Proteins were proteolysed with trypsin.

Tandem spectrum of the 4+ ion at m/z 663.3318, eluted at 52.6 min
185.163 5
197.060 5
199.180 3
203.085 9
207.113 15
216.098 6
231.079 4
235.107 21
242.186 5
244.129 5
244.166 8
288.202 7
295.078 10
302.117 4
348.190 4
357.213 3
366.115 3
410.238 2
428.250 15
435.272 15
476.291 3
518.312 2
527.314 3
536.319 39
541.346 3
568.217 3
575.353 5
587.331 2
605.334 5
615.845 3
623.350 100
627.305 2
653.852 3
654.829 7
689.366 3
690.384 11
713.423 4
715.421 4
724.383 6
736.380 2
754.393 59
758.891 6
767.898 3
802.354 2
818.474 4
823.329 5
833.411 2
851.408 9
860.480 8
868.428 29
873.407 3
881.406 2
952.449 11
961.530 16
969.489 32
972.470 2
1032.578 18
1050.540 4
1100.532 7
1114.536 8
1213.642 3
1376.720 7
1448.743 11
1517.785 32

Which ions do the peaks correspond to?
y_2 +LR (288.202); y_3 +F (435.272); y_4 +T (536.319); y_5 +S (623.350); y_6 +M (754.393); y_7 +N (868.428); y_8 +T (969.489); b_2 +YA (235.107); b_3 +L (348.190); b_4 +K (476.291); b_5 +V (575.353); b_6 +D (690.384); b_7 +K (818.474); b_13 (1376.720); b_14 2+ +A (724.383); b_15 2+ +S (767.898); y_4-H2O (518.312); y_5-H2O (605.334); y_6-H2O (736.380); y_7-NH3 (851.408); y_8-NH3 (952.449); b_15-H2O 2+ (758.891); a_2 (207.113); int(MA) (203.085); int(TN) (216.098); int(LK) (242.186); int(DK) (244.129)

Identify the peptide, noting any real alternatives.
YALKVDKPASTMAASM[+15.9949]TNMSTFLR
How sure: 98%

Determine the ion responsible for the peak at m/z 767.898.
The ion b_15 2+ gives the peak at m/z 767.898; it corresponds to the first 15 residues (YALKVDKPASTMAAS), charge 2+.

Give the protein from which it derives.
Phosphoketolase (SMACR_06396, A0A8S8ZI62), residues 400 to 423.

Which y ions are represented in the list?
y2, y3, y4, y5, y6, y7 and y8.